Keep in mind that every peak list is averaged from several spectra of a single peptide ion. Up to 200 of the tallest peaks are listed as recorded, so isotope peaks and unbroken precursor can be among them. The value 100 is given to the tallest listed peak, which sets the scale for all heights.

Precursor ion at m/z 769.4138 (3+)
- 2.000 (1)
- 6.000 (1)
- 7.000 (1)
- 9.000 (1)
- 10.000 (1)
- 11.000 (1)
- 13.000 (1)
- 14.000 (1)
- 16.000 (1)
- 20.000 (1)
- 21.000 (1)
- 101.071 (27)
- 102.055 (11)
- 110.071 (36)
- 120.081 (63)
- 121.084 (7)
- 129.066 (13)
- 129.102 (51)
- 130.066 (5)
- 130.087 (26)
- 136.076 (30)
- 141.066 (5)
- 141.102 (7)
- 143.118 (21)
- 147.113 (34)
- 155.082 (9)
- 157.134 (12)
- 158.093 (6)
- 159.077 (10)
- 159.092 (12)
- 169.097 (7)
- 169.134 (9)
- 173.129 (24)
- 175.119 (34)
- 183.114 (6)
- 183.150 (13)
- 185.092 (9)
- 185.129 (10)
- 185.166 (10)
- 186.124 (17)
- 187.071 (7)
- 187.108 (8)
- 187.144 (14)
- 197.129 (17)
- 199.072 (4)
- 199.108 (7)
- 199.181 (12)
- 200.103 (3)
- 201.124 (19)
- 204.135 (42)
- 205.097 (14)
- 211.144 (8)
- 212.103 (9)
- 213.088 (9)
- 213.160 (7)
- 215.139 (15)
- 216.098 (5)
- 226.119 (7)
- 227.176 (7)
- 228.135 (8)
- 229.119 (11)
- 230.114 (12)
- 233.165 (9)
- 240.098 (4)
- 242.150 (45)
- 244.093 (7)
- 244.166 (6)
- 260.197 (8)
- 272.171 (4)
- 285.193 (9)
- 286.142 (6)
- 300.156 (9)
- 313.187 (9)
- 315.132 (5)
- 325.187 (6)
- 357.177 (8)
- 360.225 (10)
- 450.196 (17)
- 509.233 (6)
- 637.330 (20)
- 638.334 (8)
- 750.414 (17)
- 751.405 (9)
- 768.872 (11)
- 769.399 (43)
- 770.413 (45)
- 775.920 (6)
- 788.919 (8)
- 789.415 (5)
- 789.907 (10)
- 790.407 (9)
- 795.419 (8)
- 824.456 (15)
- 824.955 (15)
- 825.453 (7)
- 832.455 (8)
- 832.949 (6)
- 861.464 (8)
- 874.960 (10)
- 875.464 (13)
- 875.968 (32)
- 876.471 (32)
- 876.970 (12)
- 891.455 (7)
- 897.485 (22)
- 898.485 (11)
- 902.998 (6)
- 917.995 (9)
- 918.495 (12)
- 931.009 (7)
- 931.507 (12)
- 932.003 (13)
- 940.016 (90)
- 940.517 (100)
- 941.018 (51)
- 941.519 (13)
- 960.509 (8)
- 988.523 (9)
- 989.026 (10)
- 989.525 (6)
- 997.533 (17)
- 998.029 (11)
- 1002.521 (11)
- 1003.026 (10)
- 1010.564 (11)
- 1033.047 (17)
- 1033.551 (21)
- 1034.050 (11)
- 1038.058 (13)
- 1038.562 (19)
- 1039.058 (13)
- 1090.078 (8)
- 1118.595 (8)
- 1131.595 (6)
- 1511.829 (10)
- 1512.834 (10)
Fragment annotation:
ion	m/z
y1 +K-[Cation:Na]	169.10
y2 +G	226.12
y3 +V	325.19
y7	637.33
y8 +L	750.41
y9 +F	897.49
y10 +L	1010.56
y15	1511.83
y18++ +PNR	940.02
y19++ +D	997.53
y20++ +A	1033.05
b2 +AG	129.07
b3 +L	242.15
b4 +A	313.19
b8	795.42
y18-H2O++	931.01
y18-NH3++	931.51
b10-NH3	988.52
b12-H2O	1131.60
a2	101.07
a4	285.19
int. LAD	300.16
int. GLAD	357.18
immonium F	120.08
immonium F 13C	121.08
y7 13C	638.33
y8 13C	751.41
y9 13C	898.49
y18-NH3++ 13C	932.00
y18++ 13C	940.52
y18++ 13C2	941.02
y18++ 13C3	941.52
b10-NH3 13C	989.53
y19++ 13C	998.03
y20++ 13C	1033.55
y20++ 13C2	1034.05
y15 13C	1512.83
Sequence: AGLADPNRPIGSFLFLGPTGVGK, carrying a sodium ion in place of a proton (+21.982 Da) at an undetermined site
Estimated confidence: confident, 99%
Protein match: Chaperone protein ClpB (clpB, P63284)
Position in protein: 589-611
Species: Escherichia coli

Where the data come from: Species sampled: Escherichia coli. Fragmentation method: HCD.